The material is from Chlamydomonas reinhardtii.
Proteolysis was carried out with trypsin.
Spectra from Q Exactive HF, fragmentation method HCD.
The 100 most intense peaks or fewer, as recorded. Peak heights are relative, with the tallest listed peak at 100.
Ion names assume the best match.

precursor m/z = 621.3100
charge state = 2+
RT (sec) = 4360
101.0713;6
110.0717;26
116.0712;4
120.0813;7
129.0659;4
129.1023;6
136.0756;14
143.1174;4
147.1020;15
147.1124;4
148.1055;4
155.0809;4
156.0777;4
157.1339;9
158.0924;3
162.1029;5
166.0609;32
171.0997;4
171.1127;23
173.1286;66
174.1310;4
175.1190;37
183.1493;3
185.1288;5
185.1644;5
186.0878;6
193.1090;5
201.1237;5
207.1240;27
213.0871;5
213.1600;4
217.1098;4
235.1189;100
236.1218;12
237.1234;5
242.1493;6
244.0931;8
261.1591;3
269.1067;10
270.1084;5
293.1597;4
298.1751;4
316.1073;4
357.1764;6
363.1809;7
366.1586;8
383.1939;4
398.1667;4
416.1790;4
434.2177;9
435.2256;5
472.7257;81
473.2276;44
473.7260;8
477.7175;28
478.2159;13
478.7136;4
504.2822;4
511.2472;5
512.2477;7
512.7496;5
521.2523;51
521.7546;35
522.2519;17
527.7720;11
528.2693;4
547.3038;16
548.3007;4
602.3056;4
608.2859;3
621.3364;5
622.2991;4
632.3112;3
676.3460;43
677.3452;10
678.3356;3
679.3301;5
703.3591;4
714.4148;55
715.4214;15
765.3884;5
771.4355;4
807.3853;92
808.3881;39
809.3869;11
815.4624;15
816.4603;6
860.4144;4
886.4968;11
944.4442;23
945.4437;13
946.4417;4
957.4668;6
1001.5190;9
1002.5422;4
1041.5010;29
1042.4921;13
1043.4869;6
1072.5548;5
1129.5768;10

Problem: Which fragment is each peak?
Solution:
m/z 175.1190: y1+ +R
m/z 363.1809: y3+ +GM
m/z 434.2177: y4+ +A
m/z 547.3038: y5+ +L
m/z 676.3460: y6+ +E
m/z 807.3853: y7+ +M
m/z 944.4442: y8+ +H
m/z 472.7257: y8++
m/z 1041.5010: y9+ +P
m/z 521.2523: y9++
m/z 201.1237: b2+ +SL
m/z 298.1751: b3+ +P
m/z 158.0924: y1-NH3+
m/z 512.2477: y9-H2O++
m/z 173.1286: a2+
m/z 101.0713: internal AG-CO
m/z 129.0659: internal AG
m/z 157.1339: internal LA-CO
m/z 185.1288: internal LA
m/z 207.1240: internal PH-CO
m/z 235.1189: internal PH
m/z 269.1067: internal HM
m/z 366.1586: internal PHM
m/z 608.2859: internal PHMEL
m/z 110.0717: immonium H
m/z 174.1310: a2+ iso1
m/z 236.1218: internal PH iso1
m/z 473.2276: y8++ iso1
m/z 473.7260: y8++ iso2
m/z 512.7496: y9-H2O++ iso1
m/z 521.7546: y9++ iso1
m/z 522.2519: y9++ iso2
m/z 677.3452: y6+ iso1
m/z 808.3881: y7+ iso1
m/z 809.3869: y7+ iso2
m/z 945.4437: y8+ iso1
m/z 946.4417: y8+ iso2

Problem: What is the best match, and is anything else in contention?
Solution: SLPHMELAGMR
Est. probability: 99%
Apparently also in the isolation window: LGADATPLTIDR [z=2] - b2+ 171.1127, b3+ 242.1493, b4+ 357.1764, y6+ 714.4148, y7+ 815.4624, y8+ 886.4968